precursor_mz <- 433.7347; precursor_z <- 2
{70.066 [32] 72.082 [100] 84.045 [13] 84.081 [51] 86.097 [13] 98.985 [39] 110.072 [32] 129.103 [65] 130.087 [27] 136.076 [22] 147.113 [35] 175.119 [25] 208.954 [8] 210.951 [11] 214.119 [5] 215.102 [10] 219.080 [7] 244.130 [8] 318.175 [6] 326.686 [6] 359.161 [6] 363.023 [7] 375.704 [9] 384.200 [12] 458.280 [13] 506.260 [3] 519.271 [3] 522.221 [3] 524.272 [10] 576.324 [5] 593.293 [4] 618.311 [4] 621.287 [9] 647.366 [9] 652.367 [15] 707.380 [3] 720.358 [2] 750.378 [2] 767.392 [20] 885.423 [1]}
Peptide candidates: {"VDKDYVK": "very strong, 99%"}
Modified residues: none | Theoretical neutral mass: 865.4545 Da | Mass error: +0.4 ppm | Intensity explained: 62% | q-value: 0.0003 | Protein: Sphingosine-1-phosphate lyase 1 (Sgpl1, Q8R0X7) | Organism: Mus musculus | Measured neutral mass: 865.455 Da | Order not shown by the fragments: D4-Y5
Explained peaks: y1 = 147.113, y4 = 524.272, y5 = 652.367, y5++ = 326.686, y6 = 767.392, y6++ = 384.200, b2 = 215.102, b5 = 621.287, b6 = 720.358, y1-H2O = 129.103, y1-NH3 = 130.087, y4-H2O = 506.260, y5-NH3++ = 318.175, a5 = 593.293, internal DK = 244.130, internal DKDY = 522.221, V immonium = 72.082, K-NH3 immonium = 84.081, Y immonium = 136.076

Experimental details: The sample was prepared from Mus musculus. Conditions of this sample: material: nuclear extract; extract: GFP-trap immunoprecipitate. Cleavage enzyme: trypsin. Peptides were fragmented with HCD and the spectra were recorded on Q Exactive HF-X.